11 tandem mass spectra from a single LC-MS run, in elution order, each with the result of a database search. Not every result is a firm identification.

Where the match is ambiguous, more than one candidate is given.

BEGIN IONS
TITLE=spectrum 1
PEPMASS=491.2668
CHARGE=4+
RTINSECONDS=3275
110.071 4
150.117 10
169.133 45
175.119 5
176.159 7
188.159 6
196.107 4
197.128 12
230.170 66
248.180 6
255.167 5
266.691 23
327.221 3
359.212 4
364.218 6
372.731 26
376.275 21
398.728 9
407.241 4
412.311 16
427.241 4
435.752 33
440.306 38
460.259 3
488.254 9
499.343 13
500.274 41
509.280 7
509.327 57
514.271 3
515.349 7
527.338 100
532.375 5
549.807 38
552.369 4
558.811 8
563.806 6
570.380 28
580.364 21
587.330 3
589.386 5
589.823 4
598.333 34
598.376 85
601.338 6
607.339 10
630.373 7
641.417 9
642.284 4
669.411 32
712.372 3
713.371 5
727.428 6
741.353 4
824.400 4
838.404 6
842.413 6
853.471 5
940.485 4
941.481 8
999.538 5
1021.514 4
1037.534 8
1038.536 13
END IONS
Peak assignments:
376.275 y1
532.375 y2
266.691 y2++
372.731 y4++
327.221 b1
440.306 b2
527.338 b3
598.376 b4
669.411 b5
515.349 y2-NH3
630.373 y3-NH3
727.428 y4-NH3
364.218 y4-NH3++
407.241 y5-H3PO4++
435.752 y6-H3PO4++
999.538 y7-H3PO4
500.274 y7-H3PO4++
549.807 y8-H3PO4++
598.333 y9-H3PO4++
509.327 b3-H2O
580.364 b4-H2O
412.311 a2
499.343 a3
570.380 a4
641.417 a5
169.133 int PV-CO
197.128 int PV
230.170 intact tag
Candidate sequences:
1. [TMT6plex]-PLSAAPVEGS[Phospho]PDRK[TMT6plex] (prob. 99%)
PTMs: a TMT 6/10/11-plex tag on the N-terminus, phosphorylation on S10 and a TMT 6/10/11-plex tag on K14
Formula: C77[13C]8H143N20[15N]2O28P
Protein match: Rab11 family-interacting protein 5 (RAB11FIP5, Q9BXF6)
Position in protein: 529-542
Observed mass: 1961.038 Da

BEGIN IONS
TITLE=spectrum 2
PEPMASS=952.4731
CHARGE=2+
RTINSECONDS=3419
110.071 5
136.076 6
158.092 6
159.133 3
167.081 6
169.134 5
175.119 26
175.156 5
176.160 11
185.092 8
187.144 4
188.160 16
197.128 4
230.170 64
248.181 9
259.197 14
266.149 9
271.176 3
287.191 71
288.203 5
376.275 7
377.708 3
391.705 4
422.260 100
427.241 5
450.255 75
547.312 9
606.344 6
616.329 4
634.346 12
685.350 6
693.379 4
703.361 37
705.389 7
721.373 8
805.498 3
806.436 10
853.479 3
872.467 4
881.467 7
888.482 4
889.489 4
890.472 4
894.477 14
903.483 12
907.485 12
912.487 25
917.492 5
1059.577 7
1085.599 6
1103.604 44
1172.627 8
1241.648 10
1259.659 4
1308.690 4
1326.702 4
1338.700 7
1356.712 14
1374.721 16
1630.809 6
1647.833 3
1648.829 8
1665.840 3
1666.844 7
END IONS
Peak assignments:
175.119 y1
288.203 y2
705.389 y7
806.436 y8
907.485 y9
1103.604 y11
287.191 b1
450.255 b2
547.312 b3
634.346 b4
158.092 y1-NH3
271.176 y2-NH3
1085.599 y11-H2O
1356.712 y14-H3PO4
616.329 b4-H2O
703.361 b5-H3PO4
259.197 a1
422.260 a2
606.344 a4
903.483 p-H3PO4++
167.081 int PS-H2O
169.134 int PV-CO
185.092 int PS
197.128 int PV
136.076 imm(Y)
230.170 intact tag
Candidate sequences:
1. [TMT6plex]-GYPSS[Phospho]PVTTASGTTLR (prob. 80%)
2. [TMT6plex]-GYPS[Phospho]SPVTTASGTTLR (prob. 20%)
Localization is not certain.
Protein match: Chromodomain-helicase-DNA-binding protein 8 (CHD8, Q9HCK8)
Position in protein: 2515-2530
Observed mass: 1902.932 Da

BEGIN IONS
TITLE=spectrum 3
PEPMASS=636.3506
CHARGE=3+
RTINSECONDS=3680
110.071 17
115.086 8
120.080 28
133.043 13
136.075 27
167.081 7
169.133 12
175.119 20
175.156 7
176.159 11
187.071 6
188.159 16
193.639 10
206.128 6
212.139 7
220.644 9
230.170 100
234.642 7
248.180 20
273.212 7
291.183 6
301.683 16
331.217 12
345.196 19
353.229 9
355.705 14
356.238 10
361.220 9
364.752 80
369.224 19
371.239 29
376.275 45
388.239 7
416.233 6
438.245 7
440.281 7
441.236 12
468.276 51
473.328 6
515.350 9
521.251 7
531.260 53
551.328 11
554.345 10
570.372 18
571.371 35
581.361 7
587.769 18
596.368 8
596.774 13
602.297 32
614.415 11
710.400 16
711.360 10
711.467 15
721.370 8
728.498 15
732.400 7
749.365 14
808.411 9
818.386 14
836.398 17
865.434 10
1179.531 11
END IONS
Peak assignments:
376.275 y1
728.498 y4
364.752 y4++
345.196 b1
416.233 b2
531.260 b3
602.297 b4
749.365 b5
836.398 b6
1179.531 b9
515.350 y2-NH3
614.415 y3-NH3
711.467 y4-NH3
356.238 y4-NH3++
818.386 b6-H2O
388.239 a2
721.370 a5
353.229 int PVR
120.080 imm(F)
230.170 intact tag
Candidate sequences:
1. [TMT6plex]-DADAFSVEDPVRK[TMT6plex] (prob. 99%)
PTMs: a TMT 6/10/11-plex tag on the N-terminus and a TMT 6/10/11-plex tag on K13
Formula: C78[13C]8H137N19[15N]2O27
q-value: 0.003
Protein match: Eukaryotic translation initiation factor 3 subunit J (EIF3J, O75822)
Position in protein: 15-27
Observed mass: 1906.030 Da

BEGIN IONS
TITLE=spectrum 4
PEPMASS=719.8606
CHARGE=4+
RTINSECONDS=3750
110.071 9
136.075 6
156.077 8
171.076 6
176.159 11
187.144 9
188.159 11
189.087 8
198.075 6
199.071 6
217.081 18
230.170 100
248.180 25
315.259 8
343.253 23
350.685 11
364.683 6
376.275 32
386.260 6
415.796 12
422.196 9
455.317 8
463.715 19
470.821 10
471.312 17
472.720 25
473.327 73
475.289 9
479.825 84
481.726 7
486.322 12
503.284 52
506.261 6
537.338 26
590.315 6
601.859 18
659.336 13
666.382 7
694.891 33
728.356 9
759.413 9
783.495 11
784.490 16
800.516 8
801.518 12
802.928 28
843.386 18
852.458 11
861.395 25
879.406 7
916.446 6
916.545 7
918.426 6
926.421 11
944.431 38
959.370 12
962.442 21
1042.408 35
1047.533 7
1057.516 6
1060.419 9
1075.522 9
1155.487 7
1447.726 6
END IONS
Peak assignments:
376.275 y1
473.327 y2
415.796 y3++
479.825 y4++
537.338 y5++
601.859 y6++
666.382 y7++
694.891 y8++
759.413 y9++
802.928 y10++
852.458 y11++
343.253 b1
503.284 b2
590.315 b3
959.370 b6
1060.419 b7
455.317 y2-H2O
471.312 y4-NH3++
659.336 b4-H3PO4
861.395 b6-H3PO4
962.442 b7-H3PO4
1042.408 b7-H2O
1075.522 b8-H3PO4
1155.487 b8-H2O
315.259 a1
475.289 a2
189.087 int DT-CO
199.071 int DT-H2O
217.081 int DT
486.322 int QK[TMT6plex]
230.170 intact tag
Candidate sequences:
1. [TMT6plex]-LC[Carbamidomethyl]SS[Phospho]SDTLVSEGEEN[Deamidated]QK[TMT6plex]PK[TMT6plex] (prob. 85%)
PTMs: a TMT 6/10/11-plex tag on the N-terminus, carbamidomethylation on C2, phosphorylation on S4, deamidation on N15, a TMT 6/10/11-plex tag on K17 and a TMT 6/10/11-plex tag on K19
Formula: C109[13C]12H202N26[15N]3O46PS
Protein match: Protein FAM83B (FAM83B, Q5T0W9)
Position in protein: 800-818
Observed mass: 2875.413 Da

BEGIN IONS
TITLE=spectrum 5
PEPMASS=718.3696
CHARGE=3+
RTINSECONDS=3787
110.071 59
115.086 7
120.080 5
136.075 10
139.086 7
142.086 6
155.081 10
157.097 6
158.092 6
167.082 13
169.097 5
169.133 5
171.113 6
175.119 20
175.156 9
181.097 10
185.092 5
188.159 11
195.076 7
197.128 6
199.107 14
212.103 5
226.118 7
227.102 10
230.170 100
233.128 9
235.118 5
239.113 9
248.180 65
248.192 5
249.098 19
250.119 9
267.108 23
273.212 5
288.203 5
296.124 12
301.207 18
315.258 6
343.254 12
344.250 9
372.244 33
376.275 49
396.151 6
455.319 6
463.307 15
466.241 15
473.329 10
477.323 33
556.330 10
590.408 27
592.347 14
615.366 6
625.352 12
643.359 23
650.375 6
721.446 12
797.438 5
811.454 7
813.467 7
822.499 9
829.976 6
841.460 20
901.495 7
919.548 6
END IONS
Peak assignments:
376.275 y1
477.323 y2
590.408 y3
721.446 y4
822.499 y5
919.548 y6
301.207 b1
372.244 b2
556.330 b4
643.359 b5
841.460 b7
625.352 b5-H2O
273.212 a1
344.250 a2
615.366 a5
813.467 a7
230.170 intact tag
Candidate sequences:
1. [TMT6plex]-AAPSSPTPES[Phospho]PTMLTK[TMT6plex] (prob. 95%)
PTMs: a TMT 6/10/11-plex tag on the N-terminus, phosphorylation on S10 and a TMT 6/10/11-plex tag on K16
Formula: C85[13C]8H156N19[15N]2O32PS
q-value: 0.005
Protein match: Inner centromere protein (INCENP, Q9NQS7)
Position in protein: 139-154
Observed mass: 2152.087 Da

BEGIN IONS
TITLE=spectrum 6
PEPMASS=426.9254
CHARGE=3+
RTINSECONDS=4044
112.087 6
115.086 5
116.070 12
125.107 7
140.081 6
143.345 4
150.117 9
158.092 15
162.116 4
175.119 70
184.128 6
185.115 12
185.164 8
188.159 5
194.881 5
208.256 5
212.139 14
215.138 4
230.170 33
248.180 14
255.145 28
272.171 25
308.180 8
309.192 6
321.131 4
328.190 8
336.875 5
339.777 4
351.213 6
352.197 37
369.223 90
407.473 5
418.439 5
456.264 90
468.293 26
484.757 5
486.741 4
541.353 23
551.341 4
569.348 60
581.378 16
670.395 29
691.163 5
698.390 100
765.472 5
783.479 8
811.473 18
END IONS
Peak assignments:
175.119 y1
272.171 y2
369.223 y3
185.115 y3++
468.293 y4
581.378 y5
456.264 b2
569.348 b3
698.390 b4
811.473 b5
158.092 y1-NH3
255.145 y2-NH3
351.213 y3-H2O
352.197 y3-NH3
551.341 b3-H2O
541.353 a3
670.395 a4
783.479 a5
112.087 imm(R-NH3)
230.170 intact tag
Candidate sequences:
1. [TMT6plex]-PELELVPPR (prob. 99%)
PTMs: a TMT 6/10/11-plex tag on the N-terminus
Formula: C56[13C]4H100N13[15N]O16
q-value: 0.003
Protein match: Nuclear receptor corepressor 2 (NCOR2, Q9Y618)
Position in protein: 158-166
Observed mass: 1277.754 Da

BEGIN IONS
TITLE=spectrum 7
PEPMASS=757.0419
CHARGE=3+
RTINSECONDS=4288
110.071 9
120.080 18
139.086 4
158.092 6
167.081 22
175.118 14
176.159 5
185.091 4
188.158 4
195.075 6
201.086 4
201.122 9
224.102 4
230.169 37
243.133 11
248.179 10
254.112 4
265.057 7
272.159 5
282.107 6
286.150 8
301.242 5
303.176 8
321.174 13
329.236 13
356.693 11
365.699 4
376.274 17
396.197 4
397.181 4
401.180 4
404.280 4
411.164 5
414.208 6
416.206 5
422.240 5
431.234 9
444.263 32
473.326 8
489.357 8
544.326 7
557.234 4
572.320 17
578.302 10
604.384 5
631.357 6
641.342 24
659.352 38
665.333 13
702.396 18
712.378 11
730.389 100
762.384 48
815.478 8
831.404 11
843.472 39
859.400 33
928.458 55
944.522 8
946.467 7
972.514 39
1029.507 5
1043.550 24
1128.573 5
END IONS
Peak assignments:
175.118 y1
303.176 y2
431.234 y3
578.302 y4
665.333 y5
762.384 y6
946.467 y8
329.236 b1
444.263 b2
572.320 b3
158.092 y1-NH3
286.150 y2-NH3
414.208 y3-NH3
831.404 y7-H2O
416.206 y7-H2O++
928.458 y8-H2O
1029.507 y9-H2O
1128.573 y10-H2O
641.342 b4-H3PO4
712.378 b5-H3PO4
301.242 a1
544.326 a3
167.081 int PS-H2O
185.091 int PS
201.086 int EA
201.122 int VT
243.133 int LE
272.159 int AVT
120.080 imm(F)
230.169 intact tag
Candidate sequences:
1. [TMT6plex]-VN[Deamidated]QS[Phospho]ALEAVTPSPSFQQR (prob. 90%)
PTMs: a TMT 6/10/11-plex tag on the N-terminus, deamidation on N2 and phosphorylation on S4
Formula: C92[13C]4H155N25[15N]O35P
Protein match: DCC-interacting protein 13-alpha (APPL1, Q9UKG1)
Position in protein: 390-407
Observed mass: 2268.104 Da

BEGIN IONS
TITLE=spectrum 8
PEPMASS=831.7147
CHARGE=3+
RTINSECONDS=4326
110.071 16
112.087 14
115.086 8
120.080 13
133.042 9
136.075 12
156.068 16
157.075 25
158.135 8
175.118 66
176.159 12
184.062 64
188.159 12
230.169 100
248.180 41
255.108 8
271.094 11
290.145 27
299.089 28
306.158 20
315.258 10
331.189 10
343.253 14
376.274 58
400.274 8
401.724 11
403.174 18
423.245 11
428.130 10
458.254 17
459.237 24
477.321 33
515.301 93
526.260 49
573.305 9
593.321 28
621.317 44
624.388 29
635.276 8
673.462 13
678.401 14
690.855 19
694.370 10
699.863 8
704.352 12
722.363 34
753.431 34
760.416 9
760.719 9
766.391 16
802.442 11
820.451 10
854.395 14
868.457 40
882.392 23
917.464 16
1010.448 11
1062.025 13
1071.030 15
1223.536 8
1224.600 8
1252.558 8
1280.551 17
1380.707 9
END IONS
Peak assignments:
175.118 y1
290.145 y2
343.253 b1
400.274 b2
515.301 b3
802.442 b5
401.724 b5++
917.464 b6
459.237 b6++
635.276 y5-H2O
315.258 a1
403.174 int DMR
112.087 imm(R-NH3)
120.080 imm(F)
230.169 intact tag
Candidate sequences:
1. [TMT6plex]-LGDMRN[Deamidated]S[Phospho]AT[Phospho]FK[TMT6plex]SFEDR (prob. 55%)
Observed mass: 2492.122 Da

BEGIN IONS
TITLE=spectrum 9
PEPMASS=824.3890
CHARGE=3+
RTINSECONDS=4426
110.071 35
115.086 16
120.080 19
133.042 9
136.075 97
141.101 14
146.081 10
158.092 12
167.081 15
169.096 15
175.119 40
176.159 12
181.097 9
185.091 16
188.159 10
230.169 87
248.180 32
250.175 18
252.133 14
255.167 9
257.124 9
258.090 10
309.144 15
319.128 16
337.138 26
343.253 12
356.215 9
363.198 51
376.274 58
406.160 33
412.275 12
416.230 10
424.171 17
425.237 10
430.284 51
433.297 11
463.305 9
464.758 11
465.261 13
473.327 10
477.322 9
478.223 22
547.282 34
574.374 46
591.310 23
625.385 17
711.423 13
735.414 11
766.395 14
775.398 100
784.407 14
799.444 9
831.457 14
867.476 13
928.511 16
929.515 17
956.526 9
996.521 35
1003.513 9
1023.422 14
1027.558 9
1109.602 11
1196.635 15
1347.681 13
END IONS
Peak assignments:
175.119 y1
363.198 y3
478.223 y4
591.310 y5
343.253 b1
430.284 b2
711.423 b5
956.526 b8
1027.558 b9
158.092 y1-NH3
412.275 b2-H2O
867.476 b7-H2O
120.080 imm(F)
136.075 imm(Y)
230.169 intact tag
Candidate sequences:
1. [TMT6plex]-LSPPSSSAAS[Phospho]SYSFSDLN[Deamidated]STR (prob. 75%)
Observed mass: 2470.145 Da

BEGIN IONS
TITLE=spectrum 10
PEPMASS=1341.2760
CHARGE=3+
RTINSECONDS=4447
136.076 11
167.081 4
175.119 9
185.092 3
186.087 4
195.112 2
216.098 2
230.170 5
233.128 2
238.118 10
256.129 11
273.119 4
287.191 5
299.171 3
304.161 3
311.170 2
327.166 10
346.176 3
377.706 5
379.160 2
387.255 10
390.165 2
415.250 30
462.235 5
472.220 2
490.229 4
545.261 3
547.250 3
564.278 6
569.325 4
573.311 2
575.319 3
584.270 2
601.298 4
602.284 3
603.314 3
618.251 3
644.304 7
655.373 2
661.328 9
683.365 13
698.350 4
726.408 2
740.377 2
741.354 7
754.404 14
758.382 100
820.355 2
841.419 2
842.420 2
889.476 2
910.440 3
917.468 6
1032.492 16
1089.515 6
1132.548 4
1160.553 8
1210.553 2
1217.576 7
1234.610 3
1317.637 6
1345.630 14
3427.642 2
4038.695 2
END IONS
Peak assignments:
175.119 y1
304.161 y2
564.278 y4
661.328 y5
758.382 y6
287.191 b1
415.250 b2
569.325 b4
683.365 b5
754.404 b6
917.468 b7
1032.492 b8
1089.515 b9
1160.553 b10
1217.576 b11
1345.630 b12
547.250 y4-NH3
644.304 y5-NH3
740.377 y6-H2O
741.354 y6-NH3
841.419 y7-H3PO4
387.255 a2
655.373 a5
726.408 a6
889.476 a7
1317.637 a12
167.081 int PS-H2O
185.092 int PS
186.087 int NA
195.112 int PP
216.098 int SQ
238.118 int PSA-H2O
256.129 int PSA
273.119 int SQG
299.171 int GAVA
327.166 int PSAA
390.165 int PYE
490.229 int PSAAY
584.270 int PPPYE
603.314 int PSAAYL
618.251 int PGNAYD
136.076 imm(Y)
230.170 intact tag
842.420 y7-H3PO4 13C
Candidate sequences:
1. [TMT6plex]-GQPGNAYDGAGQPSAAYLSM[Oxidation]SQGAVANANST[Phospho]PPPYER selected as M+2 (prob. 75%)
2. [TMT6plex]-GQPGNAYDGAGQPSAAYLSM[Oxidation]SQGAVANANS[Phospho]TPPPYER selected as M+2 (prob. 10%)
3. [TMT6plex]-GQPGNAYDGAGQPSAAYLSM[Oxidation]S[Phospho]QGAVANANSTPPPYER selected as M+2 (prob. 5%)
Localization is not certain.
Protein match: RNA-binding protein 14 (RBM14, Q96PK6)
Position in protein: 542-578
Observed mass: 4020.806 Da (M+2 peak)

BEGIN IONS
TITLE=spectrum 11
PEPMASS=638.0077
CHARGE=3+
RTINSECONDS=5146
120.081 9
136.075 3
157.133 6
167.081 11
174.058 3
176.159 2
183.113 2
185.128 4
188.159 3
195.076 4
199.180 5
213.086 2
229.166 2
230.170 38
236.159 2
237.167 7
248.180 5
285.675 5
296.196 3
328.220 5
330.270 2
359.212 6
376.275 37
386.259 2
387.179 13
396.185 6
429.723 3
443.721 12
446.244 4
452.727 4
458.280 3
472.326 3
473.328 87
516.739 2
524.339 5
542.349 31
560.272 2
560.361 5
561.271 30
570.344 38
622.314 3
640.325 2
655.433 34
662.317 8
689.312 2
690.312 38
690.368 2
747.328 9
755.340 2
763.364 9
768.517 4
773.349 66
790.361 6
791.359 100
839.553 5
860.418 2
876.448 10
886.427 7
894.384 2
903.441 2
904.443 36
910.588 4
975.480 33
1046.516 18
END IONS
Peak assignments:
376.275 y1
473.328 y2
237.167 y2++
560.361 y3
359.212 b1
446.244 b2
561.271 b3
690.312 b4
542.349 y3-H2O
655.433 y4-H2O
328.220 y4-H2O++
768.517 y5-H2O
839.553 y6-H2O
910.588 y7-H2O
773.349 b5-H3PO4
886.427 b6-H3PO4
662.317 a4
157.133 int LA-CO
185.128 int LA
230.170 intact tag
Candidate sequences:
1. [TMT6plex]-ESDQ[Deamidated]T[Phospho]LAALLSPK[TMT6plex] (prob. 25%)
2. [TMT6plex]-ESDQTLAALLS[Phospho]PK[TMT6plex] selected as M+1 (prob. 5%)
Observed mass: 1911.001 Da

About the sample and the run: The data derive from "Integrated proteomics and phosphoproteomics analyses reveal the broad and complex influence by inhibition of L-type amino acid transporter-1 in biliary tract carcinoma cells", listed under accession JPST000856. Taxon: Homo sapiens. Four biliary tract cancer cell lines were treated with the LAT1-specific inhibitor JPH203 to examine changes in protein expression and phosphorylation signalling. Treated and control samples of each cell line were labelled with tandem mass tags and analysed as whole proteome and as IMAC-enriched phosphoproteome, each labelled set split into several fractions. Recorded for this sample: strain: KKU-213; material: biliary tract cancer cells; extract: IMAC phosphopeptide enrichment. The proteins underwent trypsin digestion. Recorded on Q Exactive.